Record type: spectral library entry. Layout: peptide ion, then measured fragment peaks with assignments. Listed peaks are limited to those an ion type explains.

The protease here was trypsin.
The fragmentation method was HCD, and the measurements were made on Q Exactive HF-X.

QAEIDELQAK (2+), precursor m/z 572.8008
peak(101.073, 111) a1
peak(102.057, 156) imm. E
peak(129.104, 150) y1-H2O
peak(130.088, 83) y1-NH3
peak(147.115, 173) y1
peak(172.110, 175) a2
peak(182.095, 218) b2-H2O
peak(183.079, 191) b2-NH3
peak(200.105, 197) b2
peak(201.126, 56) y2-NH3
peak(218.153, 254) y2
peak(245.080, 86) int. DE
peak(311.139, 128) b3-H2O
peak(312.122, 217) b3-NH3
peak(328.202, 84) y3-H2O
peak(329.150, 105) b3
peak(329.185, 101) y3-NH3
peak(346.213, 133) y3
peak(358.165, 100) int. EID
peak(459.298, 225) y4
peak(539.252, 100) b5-H2O
peak(563.798, 1000) precursor-H2O^2+
peak(588.342, 225) y5
peak(668.297, 111) b6-H2O
peak(703.371, 709) y6
peak(781.379, 117) b7-H2O
peak(816.455, 333) y7
peak(909.447, 100) b8-H2O
peak(927.489, 58) y8-H2O
peak(945.499, 294) y8
peak(1016.538, 63) y9
Assignment confidence: near certain, 99%

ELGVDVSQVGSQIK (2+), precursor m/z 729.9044
peak(101.073, 190) imm. Q
peak(129.104, 682) y1-H2O
peak(130.088, 160) y1-NH3
peak(147.115, 402) y1
peak(157.099, 108) int. GV
peak(187.110, 113) int. VS
peak(214.158, 769) int. QI-CO
peak(215.107, 119) int. VD
peak(215.142, 893) a2
peak(225.126, 416) b2-H2O
peak(242.153, 466) int. QI
peak(243.136, 298) b2
peak(260.200, 152) y2
peak(272.128, 464) int. GVD
peak(282.149, 125) b3-H2O
peak(300.160, 439) b3
peak(371.238, 214) y3-NH3
peak(381.218, 267) b4-H2O
peak(385.215, 109) int. LGVD
peak(475.294, 134) y4
peak(496.247, 449) b5-H2O
peak(532.316, 594) y5
peak(631.386, 331) y6
peak(742.418, 126) y7-NH3
peak(759.446, 171) y7
peak(846.479, 1000) y8
peak(945.546, 310) y9
peak(1060.577, 969) y10
peak(1216.671, 413) y12
Assignment confidence: near certain, 99%

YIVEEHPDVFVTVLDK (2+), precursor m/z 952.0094
peak(110.073, 171) imm. H
peak(120.082, 124) imm. F
peak(129.104, 235) y1-H2O
peak(130.088, 164) y1-NH3
peak(136.077, 209) imm. Y
peak(147.115, 417) y1
peak(201.126, 129) int. VT
peak(229.121, 163) int. VE
peak(244.133, 72) y2-H2O
peak(249.163, 514) a2
peak(262.143, 540) y2
peak(267.112, 100) int. EH
peak(277.158, 623) b2
peak(328.191, 79) int. VLD
peak(358.166, 146) int. VEE
peak(375.228, 536) y3
peak(396.156, 70) int. EEH
peak(474.298, 167) y4
peak(495.224, 98) int. VEEH
peak(505.273, 175) b4
peak(575.347, 287) y5
peak(634.317, 186) b5
peak(635.352, 192) y11^2+
peak(674.413, 71) y6
peak(706.357, 186) b12-H2O^2+
peak(715.361, 72) b12^2+
peak(743.382, 330) a6
peak(755.893, 98) b13-H2O^2+
peak(764.398, 150) y13^2+
peak(771.376, 582) b6
peak(813.933, 365) y14^2+
peak(821.487, 96) y7
peak(943.006, 92) precursor-H2O^2+
peak(943.503, 129) precursor-NH3^2+
peak(1082.528, 116) b9
peak(1132.639, 1000) y10
peak(1229.600, 126) b10
peak(1269.700, 278) y11
peak(1328.675, 151) b11
peak(1398.744, 107) y12
peak(1411.705, 116) b12-H2O
peak(1429.713, 83) b12
peak(1527.786, 75) y13
peak(1528.793, 174) b13
peak(1626.866, 66) y14
Assignment confidence: near certain, 99%

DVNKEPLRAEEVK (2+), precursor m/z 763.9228
peak(129.104, 481) y1-H2O
peak(130.088, 133) y1-NH3
peak(147.115, 444) y1
peak(187.110, 259) a2
peak(215.106, 253) b2
peak(246.184, 533) y2
peak(329.149, 152) b3
peak(375.229, 134) y3
peak(457.244, 98) b4
peak(568.283, 135) b5-H2O
peak(586.291, 463) b5
peak(599.852, 88) y10^2+
peak(641.330, 279) b11^2+
peak(656.875, 408) y11^2+
peak(690.866, 377) b12^2+
peak(706.407, 432) y12^2+
peak(754.919, 334) precursor-H2O^2+
peak(755.415, 672) precursor-NH3^2+
peak(941.554, 1000) y8
peak(1052.600, 103) y9-H2O
peak(1070.595, 391) y9
peak(1152.617, 110) b10
peak(1281.673, 364) b11
peak(1380.724, 129) b12
Assignment confidence: near certain, 99%